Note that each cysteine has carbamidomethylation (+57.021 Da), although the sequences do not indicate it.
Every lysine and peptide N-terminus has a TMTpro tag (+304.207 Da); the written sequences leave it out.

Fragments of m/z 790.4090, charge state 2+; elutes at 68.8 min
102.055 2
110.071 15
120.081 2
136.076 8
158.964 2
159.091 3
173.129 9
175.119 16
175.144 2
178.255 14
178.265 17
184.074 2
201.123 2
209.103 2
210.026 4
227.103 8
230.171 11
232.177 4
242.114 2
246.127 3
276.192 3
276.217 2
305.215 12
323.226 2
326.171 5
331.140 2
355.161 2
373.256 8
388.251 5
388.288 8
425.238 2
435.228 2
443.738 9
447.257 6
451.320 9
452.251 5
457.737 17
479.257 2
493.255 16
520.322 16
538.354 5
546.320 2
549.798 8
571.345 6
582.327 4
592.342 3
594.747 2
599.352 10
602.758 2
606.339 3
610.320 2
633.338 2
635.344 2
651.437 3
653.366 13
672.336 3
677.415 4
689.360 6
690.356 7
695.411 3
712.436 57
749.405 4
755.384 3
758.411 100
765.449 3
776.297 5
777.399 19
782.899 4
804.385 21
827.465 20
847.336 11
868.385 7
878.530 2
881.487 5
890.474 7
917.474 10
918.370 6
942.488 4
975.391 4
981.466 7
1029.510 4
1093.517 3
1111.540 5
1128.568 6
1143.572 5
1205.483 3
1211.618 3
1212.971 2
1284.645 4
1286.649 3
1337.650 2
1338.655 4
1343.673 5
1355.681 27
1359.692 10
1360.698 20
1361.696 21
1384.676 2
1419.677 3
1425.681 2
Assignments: {"y1 +R": 175.119, "y3 +VV": 373.256, "y5 +PE": 599.352, "y6 +L": 712.436, "y7 +D": 827.465, "y8 +D": 942.488, "y9 +W": 1128.568, "b1 +M(+15.99)": 452.251, "b4 +WDD": 868.385, "b5 +L": 981.466, "y5-NH3": 582.327, "y6-NH3": 695.411, "y9-NH3": 1111.540, "b3-CH4SO": 689.360, "b4-CH4SO": 804.385, "b5-CH4SO": 917.474, "b7-CH4SO": 1143.572, "prec-CH4SO++": 758.411, "E immonium": 102.055, "W immonium": 159.091, "tag ion": 305.215}
Assignment: M(+15.99)WDDLPEVVR (very high, 99%)
Mods: oxidation on M1; Theoretical neutral mass: 1578.8037 Da; Precursor mass error: -0.1 ppm; Explained intensity: 39%; Cleavages seen: 7 of 9; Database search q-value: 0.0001; Neutral mass: 1578.803 Da

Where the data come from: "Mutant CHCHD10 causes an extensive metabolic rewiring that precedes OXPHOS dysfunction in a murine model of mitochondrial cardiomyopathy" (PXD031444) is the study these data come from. Taxon: Mus musculus. Sample details: material: heart. For digestion, trypsin was used. Instrument: Orbitrap Fusion Lumos, HCD.